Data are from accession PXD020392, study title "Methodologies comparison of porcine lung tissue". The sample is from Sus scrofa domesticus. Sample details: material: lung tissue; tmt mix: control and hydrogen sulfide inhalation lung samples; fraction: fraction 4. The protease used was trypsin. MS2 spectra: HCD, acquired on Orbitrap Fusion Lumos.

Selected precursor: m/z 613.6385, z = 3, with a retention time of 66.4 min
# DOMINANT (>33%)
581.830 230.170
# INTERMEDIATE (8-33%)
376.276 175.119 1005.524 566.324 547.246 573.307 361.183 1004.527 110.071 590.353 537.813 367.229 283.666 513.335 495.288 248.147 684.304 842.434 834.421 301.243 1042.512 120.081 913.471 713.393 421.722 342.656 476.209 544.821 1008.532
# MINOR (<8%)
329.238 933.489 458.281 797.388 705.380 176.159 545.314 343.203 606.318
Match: [TMT6plex]-HQAFEAELHAN[Deamidated]ADR
Probability: 99%
PTMs: a TMT 6/10/11-plex tag on the N-terminus and deamidation on N11
Theoretical neutral mass: 1837.8910 Da
Precursor mass error: +1.4 ppm
Matched intensity: 50%
Cleavages seen: 12 of 13
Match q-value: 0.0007
From protein: Spectrin alpha chain, non-erythrocytic 1 (SPTAN1, A0A0B8RZ36)
Location: 1572-1585
Order not fixed by the main ion series: A12-D13
Annotated peaks:
110.071,imm. H
120.081,imm. F
175.119,y1
230.170,whole tag
248.147,b2^2
283.666,b3^2
342.656,y6^2
361.183,y3
367.229,b1
421.722,b5^2
476.209,y4
495.288,b2
547.246,y5
566.324,b3
684.304,y6
713.393,b4
797.388,y7
842.434,b5
913.471,b6
1042.512,b7